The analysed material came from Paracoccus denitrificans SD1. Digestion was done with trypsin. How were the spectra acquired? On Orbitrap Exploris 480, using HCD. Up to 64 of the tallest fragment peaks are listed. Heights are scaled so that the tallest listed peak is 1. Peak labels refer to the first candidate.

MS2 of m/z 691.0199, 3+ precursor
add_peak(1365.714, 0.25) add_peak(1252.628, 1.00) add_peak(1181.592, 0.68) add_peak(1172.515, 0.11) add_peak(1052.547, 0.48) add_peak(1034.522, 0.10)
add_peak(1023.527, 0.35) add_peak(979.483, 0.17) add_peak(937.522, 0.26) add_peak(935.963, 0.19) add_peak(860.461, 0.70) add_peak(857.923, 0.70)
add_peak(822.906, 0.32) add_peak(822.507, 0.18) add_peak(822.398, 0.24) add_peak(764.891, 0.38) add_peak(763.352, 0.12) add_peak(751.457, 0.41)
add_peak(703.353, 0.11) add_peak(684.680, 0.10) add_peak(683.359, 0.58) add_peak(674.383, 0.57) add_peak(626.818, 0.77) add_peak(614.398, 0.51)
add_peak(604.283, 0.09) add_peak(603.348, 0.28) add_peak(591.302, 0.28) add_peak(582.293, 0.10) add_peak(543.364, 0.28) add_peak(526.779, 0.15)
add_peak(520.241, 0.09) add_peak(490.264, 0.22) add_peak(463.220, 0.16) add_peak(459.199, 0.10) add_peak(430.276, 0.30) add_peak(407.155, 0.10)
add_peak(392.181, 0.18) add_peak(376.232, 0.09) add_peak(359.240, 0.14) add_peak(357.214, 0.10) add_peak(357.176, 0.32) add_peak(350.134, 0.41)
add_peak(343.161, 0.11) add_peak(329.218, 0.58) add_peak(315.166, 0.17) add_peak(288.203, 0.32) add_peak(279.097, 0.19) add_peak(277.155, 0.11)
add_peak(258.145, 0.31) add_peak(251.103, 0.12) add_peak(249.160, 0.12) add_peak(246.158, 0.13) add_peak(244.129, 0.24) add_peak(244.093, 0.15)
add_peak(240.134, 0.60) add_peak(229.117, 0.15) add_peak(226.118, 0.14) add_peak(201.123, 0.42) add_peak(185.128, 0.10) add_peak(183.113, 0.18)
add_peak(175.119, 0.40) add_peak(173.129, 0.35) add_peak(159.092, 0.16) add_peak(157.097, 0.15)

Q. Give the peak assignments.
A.
y1 +R: 175.119
y2 +A: 246.158
y3 +L: 359.240
y4 +A: 430.276
y5 +L: 543.364
y6 +A: 614.398
y7 +H: 751.457
y7²⁺: 376.232
y9 +DA: 937.522
y10 +D: 1052.547
y10²⁺: 526.779
y11 +E: 1181.592
y11²⁺: 591.302
y12 +A: 1252.628
y12²⁺: 626.818
y13 +L: 1365.714
y13²⁺: 683.359
y14²⁺ +Y: 764.891
y15²⁺ +D: 822.398
y16²⁺ +A: 857.923
y18²⁺ +GV: 935.963
y19²⁺ +S: 979.483
b2 +LS: 201.123
b3 +G: 258.145
b4 +V: 357.214
y11-H2O²⁺: 582.293
b2-H2O: 183.113
b3-H2O: 240.134
a2: 173.129
a4: 329.218
internal GV: 157.097
internal LA: 185.128
internal SGV-H2O: 226.118
internal SGV: 244.129
internal YL-CO: 249.160
internal DY-CO: 251.103
internal YL: 277.155
internal DY: 279.097
internal SGVA: 315.166
internal GVAD: 343.161
internal ADY: 350.134
internal DYL: 392.181
internal ADYL: 463.220
y15²⁺ iso1: 822.906

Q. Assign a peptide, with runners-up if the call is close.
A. LSGVADYLAEDDAHALALAR 0.99

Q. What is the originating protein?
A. Propionyl-CoA carboxylase (Pden_3637, A1B860), residues 240 to 259.

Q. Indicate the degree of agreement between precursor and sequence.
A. That is an error of -0.2 ppm, since the calculated m/z is 691.0200.